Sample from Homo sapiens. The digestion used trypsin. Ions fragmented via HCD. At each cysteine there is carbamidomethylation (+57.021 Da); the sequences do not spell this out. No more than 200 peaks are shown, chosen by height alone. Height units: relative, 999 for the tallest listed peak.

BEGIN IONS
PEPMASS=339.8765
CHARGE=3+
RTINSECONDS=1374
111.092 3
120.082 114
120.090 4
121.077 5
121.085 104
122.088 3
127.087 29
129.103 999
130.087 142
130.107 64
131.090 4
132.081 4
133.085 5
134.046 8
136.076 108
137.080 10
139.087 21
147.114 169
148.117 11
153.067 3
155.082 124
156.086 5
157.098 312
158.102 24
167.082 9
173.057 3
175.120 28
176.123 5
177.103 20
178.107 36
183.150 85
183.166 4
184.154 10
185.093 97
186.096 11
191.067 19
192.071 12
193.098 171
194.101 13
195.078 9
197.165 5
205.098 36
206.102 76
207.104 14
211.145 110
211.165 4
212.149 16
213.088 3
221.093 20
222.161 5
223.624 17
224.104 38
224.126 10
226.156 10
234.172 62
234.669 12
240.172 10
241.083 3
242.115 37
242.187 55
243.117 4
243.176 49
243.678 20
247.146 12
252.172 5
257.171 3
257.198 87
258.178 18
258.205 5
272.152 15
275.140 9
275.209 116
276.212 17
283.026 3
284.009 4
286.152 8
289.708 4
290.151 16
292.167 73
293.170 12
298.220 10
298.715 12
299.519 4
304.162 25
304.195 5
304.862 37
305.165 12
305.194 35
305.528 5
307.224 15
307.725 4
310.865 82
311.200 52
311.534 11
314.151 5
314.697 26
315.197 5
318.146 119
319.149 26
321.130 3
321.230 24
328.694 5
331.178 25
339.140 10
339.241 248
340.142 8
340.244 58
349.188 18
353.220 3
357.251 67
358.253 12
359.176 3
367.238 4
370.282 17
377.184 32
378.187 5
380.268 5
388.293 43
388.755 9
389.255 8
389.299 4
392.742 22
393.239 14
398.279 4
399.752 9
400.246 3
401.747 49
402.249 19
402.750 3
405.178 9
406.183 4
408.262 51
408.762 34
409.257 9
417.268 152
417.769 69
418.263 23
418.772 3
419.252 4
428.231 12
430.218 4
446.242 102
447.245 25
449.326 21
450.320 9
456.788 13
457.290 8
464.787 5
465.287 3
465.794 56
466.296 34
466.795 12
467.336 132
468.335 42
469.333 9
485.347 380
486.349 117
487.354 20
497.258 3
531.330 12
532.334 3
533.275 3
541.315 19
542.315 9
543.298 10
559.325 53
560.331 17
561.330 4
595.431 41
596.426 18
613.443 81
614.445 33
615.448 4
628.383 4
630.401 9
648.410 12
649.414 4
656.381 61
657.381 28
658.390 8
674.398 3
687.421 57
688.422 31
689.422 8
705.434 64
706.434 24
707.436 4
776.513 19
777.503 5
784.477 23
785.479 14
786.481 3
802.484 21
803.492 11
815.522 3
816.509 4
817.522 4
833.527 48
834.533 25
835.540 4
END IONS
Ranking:
#1 SPGYKPIKK, very high
PTMs: none; Elemental formula: C48H80N12O12; Precursor mass error: +5.7 ppm; Backbone bonds with an ion: 8 of 8; Taxon: Homo sapiens; Order not shown by the fragments: none
Peak annotations:
129.103	y1-H2O
130.087	y1-NH3
130.107	y1-H2O M+1
131.090	y1-NH3 M+1
136.076	Imm-Y
137.080	Imm-Y M+1
147.114	y1
148.117	y1 M+1
157.098	a2
158.102	a2 M+1
167.082	b2-H2O
185.093	b2
186.096	b2 M+1
224.104	b3-H2O
242.115	b3
243.117	b3 M+1
243.176	y4++
243.678	y4++ M+1
257.198	y2-H2O
275.209	y2
276.212	y2 M+1
298.715	y5-NH3++
307.224	y5++
307.725	y5++ M+1
310.865	y8+++
311.200	y8+++ M+1
311.534	y8+++ M+2
318.146	internal-PGY
319.149	internal-PGY M+1
339.241	internal-KPI
340.244	internal-KPI M+1
349.188	internal-GYK
370.282	y3-H2O
377.184	a4
378.187	a4 M+1
388.293	y3
388.755	y6++
389.255	y6++ M+1
389.299	y3 M+1
405.178	b4
406.183	b4 M+1
417.268	y7++
417.769	y7++ M+1
446.242	internal-PGYK
447.245	internal-PGYK M+1
465.794	y8++
466.296	y8++ M+1
466.795	y8++ M+2
467.336	y4-H2O
468.335	y4-H2O M+1
485.347	y4
486.349	y4 M+1
487.354	y4 M+2
533.275	b5
543.298	internal-PGYKP
613.443	y5
614.445	y5 M+1
615.448	y5 M+2
656.381	internal-PGYKPI
657.381	internal-PGYKPI M+1
658.390	internal-PGYKPI M+2
776.513	y6
816.509	y7-NH3
833.527	y7
834.533	y7 M+1
835.540	y7 M+2